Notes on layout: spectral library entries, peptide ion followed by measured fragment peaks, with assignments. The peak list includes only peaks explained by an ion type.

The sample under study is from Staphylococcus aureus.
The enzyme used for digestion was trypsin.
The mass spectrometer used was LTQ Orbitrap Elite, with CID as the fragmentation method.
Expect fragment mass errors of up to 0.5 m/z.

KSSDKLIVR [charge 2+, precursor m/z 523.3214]
387.3	70 "y3"
418.2	127 "b4"
459.4	348 "y8 2+"
482.3	74 "y4-H2O"
514.6	1000 "precursor-H2O 2+"
628.5	128 "y5"
830.6	67 "y7"
917.6	123 "y8"
Probability: 98%

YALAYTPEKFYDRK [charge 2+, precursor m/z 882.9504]
709.5	411 "y11 2+"
766.2	701 "y12 2+"
873.8	974 "precursor-H2O 2+"
1082.7	1000 "y8"
1083.7	496 "y8 13C"
1183.6	621 "y9"
Probability: 99%